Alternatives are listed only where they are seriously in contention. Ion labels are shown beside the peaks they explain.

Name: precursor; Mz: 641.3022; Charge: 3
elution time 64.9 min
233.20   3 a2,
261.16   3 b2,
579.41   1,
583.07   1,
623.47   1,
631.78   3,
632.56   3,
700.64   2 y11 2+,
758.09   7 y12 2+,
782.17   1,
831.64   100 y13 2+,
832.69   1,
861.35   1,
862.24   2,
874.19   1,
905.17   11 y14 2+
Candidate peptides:
1) IFFDDNTYETFRPEK: 0.90
Mods: none
Calculated monoisotopic mass: 1920.8894 Da
Error: -2.4 ppm
Matched intensity: 89%
Bond coverage: 4 of 14
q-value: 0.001
Order not shown by the fragments: D5-K15

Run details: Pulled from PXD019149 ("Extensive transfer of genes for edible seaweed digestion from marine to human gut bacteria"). Source species: Bacteroides thetaiotaomicron. Recorded for this sample: strain: 3731. The peptides come from proteins digested with trypsin. The spectra come from LTQ Orbitrap Classic, and fragmentation was by CID. Fragment masses are of low resolution, good to about 0.5 m/z.